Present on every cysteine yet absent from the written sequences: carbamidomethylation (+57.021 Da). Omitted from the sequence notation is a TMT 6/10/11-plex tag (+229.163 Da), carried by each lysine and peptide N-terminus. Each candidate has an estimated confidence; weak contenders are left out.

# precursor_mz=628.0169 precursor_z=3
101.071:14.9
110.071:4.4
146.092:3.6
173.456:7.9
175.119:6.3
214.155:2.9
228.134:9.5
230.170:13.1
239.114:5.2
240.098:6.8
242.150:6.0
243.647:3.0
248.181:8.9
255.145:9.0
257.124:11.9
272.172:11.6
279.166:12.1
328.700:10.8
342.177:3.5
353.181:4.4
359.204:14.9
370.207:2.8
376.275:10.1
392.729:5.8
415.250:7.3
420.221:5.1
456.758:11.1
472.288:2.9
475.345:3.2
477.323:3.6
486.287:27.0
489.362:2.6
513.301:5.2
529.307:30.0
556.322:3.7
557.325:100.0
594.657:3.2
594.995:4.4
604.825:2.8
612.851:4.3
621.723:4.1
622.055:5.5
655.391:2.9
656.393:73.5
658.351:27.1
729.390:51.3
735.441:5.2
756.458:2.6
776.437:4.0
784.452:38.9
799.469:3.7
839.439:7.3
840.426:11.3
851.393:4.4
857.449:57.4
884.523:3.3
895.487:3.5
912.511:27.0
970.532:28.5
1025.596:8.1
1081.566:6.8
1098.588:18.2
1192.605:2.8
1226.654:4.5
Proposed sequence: GQAAVQQLQAEGLSPR
Posterior probability: 99%
PTMs: only the fixed ones | Elemental formula: C77[13C]4H137N24[15N]O26 | Monoisotopic mass: 1881.0271 Da | Neutral mass: 1881.029 Da
Labelled peaks: 101.071 is Imm-Q | 175.119 is y1 | 214.155 is QL-CO internal | 228.134 is y4-NH3++ | 230.170 is whole tag | 242.150 is QL internal | 255.145 is y2-NH3 | 257.124 is QQ internal | 272.172 is y2 | 342.177 is y3-NH3 | 359.204 is y3 | 370.207 is QQL internal | 415.250 is b2 | 420.221 is y8-H2O++ | 472.288 is y4 | 486.287 is b3 | 529.307 is y5 | 557.325 is b4 | 604.825 is y11-H2O++ | 656.393 is b5 | 658.351 is y6 | 729.390 is y7 | 756.458 is a6 | 784.452 is b6 | 839.439 is y8-H2O | 840.426 is y8-NH3 | 857.449 is y8 | 895.487 is b7-NH3 | 912.511 is b7 | 970.532 is y9 | 1025.596 is b8 | 1081.566 is y10-NH3 | 1098.588 is y10 | 1226.654 is y11

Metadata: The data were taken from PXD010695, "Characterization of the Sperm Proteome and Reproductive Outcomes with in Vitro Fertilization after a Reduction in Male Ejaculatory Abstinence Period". In terms of species, the sample is from Homo sapiens. Experimental condition: material: sperm from semen; clinical group: normal. The digest was prepared with trypsin. Setup: Orbitrap Fusion, HCD.